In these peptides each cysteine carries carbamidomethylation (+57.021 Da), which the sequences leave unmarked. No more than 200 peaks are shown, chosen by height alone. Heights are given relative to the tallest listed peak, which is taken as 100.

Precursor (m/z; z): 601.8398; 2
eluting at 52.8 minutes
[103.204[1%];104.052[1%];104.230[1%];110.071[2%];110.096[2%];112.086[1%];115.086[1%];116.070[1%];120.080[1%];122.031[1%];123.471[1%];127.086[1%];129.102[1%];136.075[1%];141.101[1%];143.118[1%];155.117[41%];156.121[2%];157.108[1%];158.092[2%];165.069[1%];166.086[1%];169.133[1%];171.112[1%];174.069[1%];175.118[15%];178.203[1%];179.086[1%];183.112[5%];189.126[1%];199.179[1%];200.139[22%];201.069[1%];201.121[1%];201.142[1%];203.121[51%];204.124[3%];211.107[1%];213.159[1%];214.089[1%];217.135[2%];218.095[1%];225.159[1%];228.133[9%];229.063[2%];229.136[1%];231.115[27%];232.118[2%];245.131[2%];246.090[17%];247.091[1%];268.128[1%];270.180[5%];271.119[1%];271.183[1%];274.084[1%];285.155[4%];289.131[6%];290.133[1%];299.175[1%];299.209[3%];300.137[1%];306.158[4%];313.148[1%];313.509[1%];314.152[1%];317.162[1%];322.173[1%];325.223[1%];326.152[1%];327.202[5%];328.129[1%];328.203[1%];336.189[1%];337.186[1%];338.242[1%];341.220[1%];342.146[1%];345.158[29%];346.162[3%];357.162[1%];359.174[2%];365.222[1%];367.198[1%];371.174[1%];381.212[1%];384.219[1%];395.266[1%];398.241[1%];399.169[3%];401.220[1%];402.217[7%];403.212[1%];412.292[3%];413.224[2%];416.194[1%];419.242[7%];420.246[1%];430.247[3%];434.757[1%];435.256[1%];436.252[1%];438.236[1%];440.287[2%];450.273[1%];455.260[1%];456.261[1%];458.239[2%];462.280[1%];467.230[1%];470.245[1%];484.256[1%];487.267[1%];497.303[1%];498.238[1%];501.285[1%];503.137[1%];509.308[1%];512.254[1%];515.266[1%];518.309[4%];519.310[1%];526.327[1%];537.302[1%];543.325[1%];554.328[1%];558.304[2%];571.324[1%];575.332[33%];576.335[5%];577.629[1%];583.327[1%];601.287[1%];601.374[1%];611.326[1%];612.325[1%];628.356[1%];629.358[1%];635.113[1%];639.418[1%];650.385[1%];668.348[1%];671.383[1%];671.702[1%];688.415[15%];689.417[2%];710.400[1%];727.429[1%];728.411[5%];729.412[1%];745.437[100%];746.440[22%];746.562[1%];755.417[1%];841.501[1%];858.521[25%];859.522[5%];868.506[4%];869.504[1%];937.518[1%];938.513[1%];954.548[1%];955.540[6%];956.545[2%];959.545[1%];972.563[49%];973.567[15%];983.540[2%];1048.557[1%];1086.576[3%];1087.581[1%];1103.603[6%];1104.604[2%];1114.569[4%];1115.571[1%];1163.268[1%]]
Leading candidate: VMNIGLGVLMR - confident, 99%
Modifications: none; Monoisotopic mass: 1201.6675 Da; Explained intensity: 80%
Peak annotations: 175.118 [y1 +R], 306.158 [y2 +M], 419.242 [y3 +L], 518.309 [y4 +V], 575.332 [y5 +G], 688.415 [y6 +L], 745.437 [y7 +G], 858.521 [y8 +I], 972.563 [y9 +N], 1103.603 [y10 +M], 231.115 [b2 +VM], 345.158 [b3 +N], 458.239 [b4 +I], 515.266 [b5 +G], 157.108 [y1-18], 158.092 [y1-17], 289.131 [y2-17], 402.217 [y3-17], 501.285 [y4-17], 558.304 [y5-17], 671.383 [y6-17], 728.411 [y7-17], 841.501 [y8-17], 955.540 [y9-17], 1086.576 [y10-17], 328.129 [b3-17], 498.238 [b5-17], 611.326 [b6-17], 668.348 [b7-17], 203.121 [a2], 317.162 [a3], 430.247 [a4], 487.267 [a5], 143.118 [int. IG-28], 171.112 [int. IG], 200.139 [int. NI-28], 213.159 [int. VL], 217.135 [int. LM-28], 218.095 [int. MN-28], 228.133 [int. NI], 245.131 [int. LM], 246.090 [int. MN], 270.180 [int. LGV], 285.155 [int. NIG], 327.202 [int. GLGV], 341.220 [int. IGLG], 359.174 [int. MNI], 398.241 [int. NIGL], 401.220 [int. GVLM], 416.194 [int. MNIG], 104.052 [imm M], 112.086 [imm R-17], 201.142 [int. NI-28+i], 204.124 [a2+i], 229.136 [int. NI+i], 232.118 [b2+i], 247.091 [int. MN+i], 271.183 [int. LGV+i], 290.133 [y2-17+i], 328.203 [int. GLGV+i], 346.162 [b3+i], 420.246 [y3+i], 519.310 [y4+i], 576.335 [y5+i], 689.417 [y6+i], 729.412 [y7-17+i], 746.440 [y7+i], 859.522 [y8+i], 956.545 [y9-17+i], 973.567 [y9+i], 1087.581 [y10-17+i], 1104.604 [y10+i]

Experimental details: Conditions of this sample: run type: standard. Fragmentation was done with HCD. Sample: chemically synthesised peptides.